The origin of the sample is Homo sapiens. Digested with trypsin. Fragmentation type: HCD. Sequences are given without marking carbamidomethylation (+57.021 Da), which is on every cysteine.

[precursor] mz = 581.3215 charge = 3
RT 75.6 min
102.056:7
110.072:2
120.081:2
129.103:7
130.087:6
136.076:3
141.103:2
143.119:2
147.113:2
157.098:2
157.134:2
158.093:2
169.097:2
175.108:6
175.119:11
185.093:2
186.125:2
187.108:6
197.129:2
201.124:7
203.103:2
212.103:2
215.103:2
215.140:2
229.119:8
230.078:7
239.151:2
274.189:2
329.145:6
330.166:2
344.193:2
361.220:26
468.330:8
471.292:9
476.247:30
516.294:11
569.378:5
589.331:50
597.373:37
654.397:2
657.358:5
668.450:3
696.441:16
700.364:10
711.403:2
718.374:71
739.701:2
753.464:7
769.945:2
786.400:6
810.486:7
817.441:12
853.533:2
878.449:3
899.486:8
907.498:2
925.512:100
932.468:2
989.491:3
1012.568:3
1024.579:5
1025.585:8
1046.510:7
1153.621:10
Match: VRLVEVGGDVQ(deam)LDSVR
Confidence: almost certain
Chemical formula: C74H128N22O26; Precursor mass error: +3.2 ppm; Explained intensity: 82%; Backbone bonds with an ion: 12 of 15; Organism: Homo sapiens; Observed mass: 1740.943 Da; Order taken from the database: V1-V4
Ion assignments:
b9	925.512
y6	718.374
y5	589.331
b5	597.373
y4	476.247
y3	361.220
b6	696.441
y7	817.441
y1	175.119
b11	1153.621
y6-H2O	700.364
b4	468.330
int(VE)	229.119
b7	753.464
int(VE-CO)	201.124
y10	1046.510
b8	810.486
imm E	102.056
int(VG-CO)	129.103
int(GGD)	230.078
int(SV)	187.108
int(VGGD)	329.145
a5	569.378
b10	1024.579
y9	989.491
a6	668.450
y8	932.468
int(SV-H2O)	169.097
int(VG)	157.098
y1-NH3	158.093
b9-H2O	907.498
y3-NH3	344.193
y2	274.189
b2-NH3	239.151
int(DV)	215.103